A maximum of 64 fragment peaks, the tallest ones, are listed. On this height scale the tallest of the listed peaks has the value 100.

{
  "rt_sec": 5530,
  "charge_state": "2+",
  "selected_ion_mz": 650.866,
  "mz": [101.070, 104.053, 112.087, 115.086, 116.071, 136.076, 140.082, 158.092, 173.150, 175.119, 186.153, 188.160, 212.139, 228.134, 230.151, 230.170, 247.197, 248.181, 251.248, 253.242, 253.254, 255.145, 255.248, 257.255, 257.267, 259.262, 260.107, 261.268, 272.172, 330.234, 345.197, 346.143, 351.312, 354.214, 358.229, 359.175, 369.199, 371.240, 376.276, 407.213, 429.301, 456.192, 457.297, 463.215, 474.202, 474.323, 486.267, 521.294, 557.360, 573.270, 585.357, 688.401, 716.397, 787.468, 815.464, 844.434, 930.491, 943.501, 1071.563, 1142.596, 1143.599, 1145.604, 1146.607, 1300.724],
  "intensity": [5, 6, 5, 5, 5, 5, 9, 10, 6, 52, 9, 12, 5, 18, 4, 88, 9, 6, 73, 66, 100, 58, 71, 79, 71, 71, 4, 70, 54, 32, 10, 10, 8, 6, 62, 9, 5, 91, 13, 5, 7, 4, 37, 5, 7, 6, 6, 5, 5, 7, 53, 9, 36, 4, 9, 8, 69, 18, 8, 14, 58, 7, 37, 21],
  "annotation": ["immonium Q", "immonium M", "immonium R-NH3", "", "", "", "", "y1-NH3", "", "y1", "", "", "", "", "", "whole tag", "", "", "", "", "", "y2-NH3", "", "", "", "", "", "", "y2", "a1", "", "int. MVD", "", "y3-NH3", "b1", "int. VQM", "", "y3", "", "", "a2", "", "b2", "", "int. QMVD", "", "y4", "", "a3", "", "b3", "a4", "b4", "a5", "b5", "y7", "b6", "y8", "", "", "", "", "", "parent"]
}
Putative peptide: (tmt)-QVQMVDVPR
Reliability: 99%
Lower-ranked matches: none close
Modified residues: a TMT 6/10/11-plex tag on the N-terminus | Elemental formula: C53[13C]4H98N15[15N]O16S | Calculated monoisotopic mass: 1299.7172 Da | Backbone bonds with an ion: 8 of 8 | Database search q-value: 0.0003 | From protein: Uncharacterized protein (MGAL_10B019303, A0A8B6C9C6) | Protein positions: 126-134 | Species: Mytilus galloprovincialis | Order taken from the database: none

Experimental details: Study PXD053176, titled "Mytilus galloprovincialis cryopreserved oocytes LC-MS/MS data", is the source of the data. The material is from Mytilus galloprovincialis. Recorded for this sample: material: oocytes; multiplexed conditions: seawater control, DMSO 1.5 M, ethylene glycol 1.5 M, each cryoprotectant with flash freezing or monitored slow freezing; fraction: 4. The sample was digested using trypsin. The instrument in this experiment was LTQ Orbitrap Elite.